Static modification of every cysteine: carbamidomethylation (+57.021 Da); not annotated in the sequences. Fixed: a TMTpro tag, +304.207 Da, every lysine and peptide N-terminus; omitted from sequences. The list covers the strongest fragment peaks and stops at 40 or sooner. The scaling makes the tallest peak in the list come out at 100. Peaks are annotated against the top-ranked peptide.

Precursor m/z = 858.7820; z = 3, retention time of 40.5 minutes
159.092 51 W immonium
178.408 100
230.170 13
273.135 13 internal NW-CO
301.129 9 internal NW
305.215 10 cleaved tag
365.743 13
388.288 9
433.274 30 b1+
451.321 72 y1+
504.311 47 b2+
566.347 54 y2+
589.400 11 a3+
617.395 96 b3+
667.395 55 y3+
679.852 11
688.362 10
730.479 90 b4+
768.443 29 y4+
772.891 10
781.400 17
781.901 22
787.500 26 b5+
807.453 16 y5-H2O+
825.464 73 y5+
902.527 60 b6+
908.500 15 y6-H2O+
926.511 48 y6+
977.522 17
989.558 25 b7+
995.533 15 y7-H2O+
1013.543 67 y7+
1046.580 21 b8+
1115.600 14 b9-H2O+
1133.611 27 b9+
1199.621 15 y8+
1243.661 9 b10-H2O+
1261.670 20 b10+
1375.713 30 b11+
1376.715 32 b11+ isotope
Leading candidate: QALLGDSGSQNWSTGTTDK (prob. 0.99)
Chemical formula: C97[13C]14H178N26[15N]4O39
Calculated monoisotopic mass: 2573.3219 Da
Protein's organism: Homo sapiens

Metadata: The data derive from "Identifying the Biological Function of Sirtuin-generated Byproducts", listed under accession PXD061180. Sample origin: Homo sapiens. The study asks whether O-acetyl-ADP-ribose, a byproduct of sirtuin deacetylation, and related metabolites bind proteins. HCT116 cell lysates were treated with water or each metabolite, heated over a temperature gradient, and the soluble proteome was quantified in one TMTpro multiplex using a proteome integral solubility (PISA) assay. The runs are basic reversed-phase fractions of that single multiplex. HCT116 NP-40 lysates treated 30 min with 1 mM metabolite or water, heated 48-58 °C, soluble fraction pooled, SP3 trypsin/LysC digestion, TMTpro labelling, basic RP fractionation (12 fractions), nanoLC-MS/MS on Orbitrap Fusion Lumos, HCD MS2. enzyme=trypsin. Mass spectrometer Orbitrap Fusion Lumos, fragmentation HCD.